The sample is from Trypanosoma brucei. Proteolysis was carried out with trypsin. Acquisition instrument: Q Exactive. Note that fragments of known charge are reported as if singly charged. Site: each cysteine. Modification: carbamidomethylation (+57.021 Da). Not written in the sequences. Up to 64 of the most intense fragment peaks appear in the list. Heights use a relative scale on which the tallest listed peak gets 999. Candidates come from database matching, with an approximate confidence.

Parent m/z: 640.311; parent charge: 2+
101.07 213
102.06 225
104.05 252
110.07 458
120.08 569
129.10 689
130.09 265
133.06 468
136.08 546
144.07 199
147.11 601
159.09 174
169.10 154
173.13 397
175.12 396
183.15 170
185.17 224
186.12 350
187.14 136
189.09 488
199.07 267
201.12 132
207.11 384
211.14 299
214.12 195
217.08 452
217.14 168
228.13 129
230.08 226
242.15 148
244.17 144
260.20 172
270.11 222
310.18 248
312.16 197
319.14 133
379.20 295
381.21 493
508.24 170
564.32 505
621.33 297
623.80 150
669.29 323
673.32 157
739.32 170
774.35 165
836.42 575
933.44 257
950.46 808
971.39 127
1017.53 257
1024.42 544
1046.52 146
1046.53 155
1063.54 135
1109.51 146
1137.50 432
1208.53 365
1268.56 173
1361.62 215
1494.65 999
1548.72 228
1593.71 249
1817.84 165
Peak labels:
147.11: y1
379.20: y3
508.24: y4
621.33: y5
836.42: y7
950.46: y8
1063.54: y9
217.08: b2
129.10: y1-H2O
130.09: y1-NH3
933.44: y8-NH3
1046.52: y9-NH3
199.07: b2-H2O
312.16: b3-H2O
189.09: a2
101.07: imm Q
102.06: imm E
104.05: imm M
Sequence: DTLNSQLETMK (prob. 99%)
Modifications: none
Share of listed intensity explained: 33%
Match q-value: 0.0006
Source protein: V-type proton ATPase subunit a (Tb05.30H13.310, Q57VD3)
Location: 238-248
Protein's organism: Trypanosoma brucei